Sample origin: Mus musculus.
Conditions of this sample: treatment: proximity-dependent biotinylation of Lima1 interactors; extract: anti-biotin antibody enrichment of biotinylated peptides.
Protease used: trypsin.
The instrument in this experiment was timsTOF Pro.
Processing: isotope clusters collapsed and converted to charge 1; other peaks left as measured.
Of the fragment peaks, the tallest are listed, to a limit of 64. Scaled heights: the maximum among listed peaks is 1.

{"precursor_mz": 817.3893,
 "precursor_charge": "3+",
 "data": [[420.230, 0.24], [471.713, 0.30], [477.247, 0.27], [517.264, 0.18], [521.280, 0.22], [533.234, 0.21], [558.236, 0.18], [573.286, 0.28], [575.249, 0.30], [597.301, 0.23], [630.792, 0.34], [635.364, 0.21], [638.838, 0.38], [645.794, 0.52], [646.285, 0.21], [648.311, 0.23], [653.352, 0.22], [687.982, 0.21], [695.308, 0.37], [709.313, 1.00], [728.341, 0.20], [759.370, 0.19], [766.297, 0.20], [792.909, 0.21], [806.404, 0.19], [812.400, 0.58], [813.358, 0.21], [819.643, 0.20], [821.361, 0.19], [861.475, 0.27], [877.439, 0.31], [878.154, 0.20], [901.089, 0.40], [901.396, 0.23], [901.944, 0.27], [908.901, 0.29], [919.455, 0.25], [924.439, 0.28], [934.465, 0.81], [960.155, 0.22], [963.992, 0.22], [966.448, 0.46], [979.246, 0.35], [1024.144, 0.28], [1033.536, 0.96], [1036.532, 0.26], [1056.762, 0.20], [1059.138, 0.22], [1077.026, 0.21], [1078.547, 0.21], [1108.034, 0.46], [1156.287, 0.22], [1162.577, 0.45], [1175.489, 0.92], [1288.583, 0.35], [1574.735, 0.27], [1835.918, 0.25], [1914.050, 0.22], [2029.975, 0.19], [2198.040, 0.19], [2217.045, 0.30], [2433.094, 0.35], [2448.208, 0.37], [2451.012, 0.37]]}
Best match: AYWQVHM(ox)DQLEVGNELTLC(cam)K (prob. 99%)
PTMs: oxidation on M7 and carbamidomethylation on C19
Molecular formula: C107H164N28O34S2
Precursor neutral mass: 2449.146 Da
Assigned peaks: 420.23 is y3, 517.26 is y9++, 521.28 is y4, 573.29 is y10-NH3++, 648.31 is b5, 709.31 is b11++, 877.44 is y7, 908.90 is b15++, 934.47 is y8, 1033.54 is y9, 1162.58 is y10, 1175.49 is b9, 1288.58 is b10, 2029.98 is y17, 2198.04 is y18-H2O